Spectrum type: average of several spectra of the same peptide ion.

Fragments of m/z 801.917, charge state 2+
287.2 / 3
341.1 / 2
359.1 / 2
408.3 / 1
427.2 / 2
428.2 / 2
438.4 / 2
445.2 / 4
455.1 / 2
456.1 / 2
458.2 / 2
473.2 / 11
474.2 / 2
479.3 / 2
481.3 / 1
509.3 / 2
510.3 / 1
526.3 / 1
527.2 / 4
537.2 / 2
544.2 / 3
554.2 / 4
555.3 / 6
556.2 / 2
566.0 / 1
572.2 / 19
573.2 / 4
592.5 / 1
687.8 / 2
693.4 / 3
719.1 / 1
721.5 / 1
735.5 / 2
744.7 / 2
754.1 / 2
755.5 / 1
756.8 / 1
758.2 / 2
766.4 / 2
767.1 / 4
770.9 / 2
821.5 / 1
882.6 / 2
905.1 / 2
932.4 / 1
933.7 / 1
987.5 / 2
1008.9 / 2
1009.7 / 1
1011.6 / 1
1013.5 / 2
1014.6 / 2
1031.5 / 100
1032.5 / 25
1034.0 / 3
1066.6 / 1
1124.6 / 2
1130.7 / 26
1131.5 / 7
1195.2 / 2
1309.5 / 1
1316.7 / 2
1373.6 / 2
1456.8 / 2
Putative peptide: NDGWVPIQTIANFK
Certainty: confident, 99%
Modifications: none | Molecular formula: C74H111N19O21 | Backbone bonds with an ion: 6 of 13 | Taxon: Schizosaccharomyces pombe
Annotated peaks: {"479.3": "y4", "693.4": "y6", "1031.5": "y9", "1130.7": "y10", "287.2": "b3", "473.2": "b4", "572.2": "b5", "1124.6": "b10", "1456.8": "b13", "455.1": "b4-18", "554.2": "b5-18", "555.3": "b5-17", "445.2": "a4", "544.2": "a5", "474.2": "b4 isotope", "556.2": "b5-17 isotope", "573.2": "b5 isotope", "1032.5": "y9 isotope", "1131.5": "y10 isotope"}

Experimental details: Taxon: Schizosaccharomyces pombe. For these spectra the fragmentation method was CID. Expect fragment mass errors of up to 0.5 m/z.